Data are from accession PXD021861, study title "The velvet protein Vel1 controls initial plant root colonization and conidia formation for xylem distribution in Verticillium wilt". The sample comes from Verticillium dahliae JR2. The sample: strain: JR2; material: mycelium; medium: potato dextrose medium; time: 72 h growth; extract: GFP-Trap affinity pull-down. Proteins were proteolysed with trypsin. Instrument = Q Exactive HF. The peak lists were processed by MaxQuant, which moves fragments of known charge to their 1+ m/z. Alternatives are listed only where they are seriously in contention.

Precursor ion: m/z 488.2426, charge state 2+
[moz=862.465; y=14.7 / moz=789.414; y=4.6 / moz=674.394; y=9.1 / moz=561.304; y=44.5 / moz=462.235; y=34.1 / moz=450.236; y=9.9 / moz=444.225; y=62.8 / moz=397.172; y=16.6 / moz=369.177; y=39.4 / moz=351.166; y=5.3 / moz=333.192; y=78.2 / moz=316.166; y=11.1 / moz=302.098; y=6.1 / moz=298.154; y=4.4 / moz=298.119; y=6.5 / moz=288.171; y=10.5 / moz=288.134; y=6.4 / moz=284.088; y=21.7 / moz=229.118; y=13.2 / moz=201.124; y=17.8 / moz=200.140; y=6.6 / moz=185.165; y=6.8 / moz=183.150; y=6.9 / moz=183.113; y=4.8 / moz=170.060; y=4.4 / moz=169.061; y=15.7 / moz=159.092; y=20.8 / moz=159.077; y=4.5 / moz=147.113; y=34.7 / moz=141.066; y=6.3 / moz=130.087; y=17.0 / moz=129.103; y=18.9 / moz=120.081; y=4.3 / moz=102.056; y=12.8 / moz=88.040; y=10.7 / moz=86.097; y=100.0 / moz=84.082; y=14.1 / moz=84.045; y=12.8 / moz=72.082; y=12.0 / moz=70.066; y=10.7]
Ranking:
1. EGDLVEWK (confident, 99%)
Calculated mass: 974.4709 Da
Bonds covered: 6 of 7
Stretches of unproven order: E1-G2
Fragment matches: 72.082 (imm V), 84.045 (imm E-H2O), 84.082 (imm K-NH3), 86.097 (imm L/I), 88.040 (imm D), 102.056 (a1+), 129.103 (y1-H2O+), 130.087 (y1-NH3+), 147.113 (y1+), 159.077 (a2+), 159.092 (imm W), 169.061 (b2-H2O+), 201.124 (internal-DL-CO), 229.118 (internal-DL), 284.088 (b3-H2O+), 302.098 (b3+), 316.166 (y2-NH3+), 333.192 (y2+), 397.172 (b4-H2O+), 444.225 (y3-H2O+), 462.235 (y3+), 561.304 (y4+), 674.394 (y5+), 789.414 (y6+)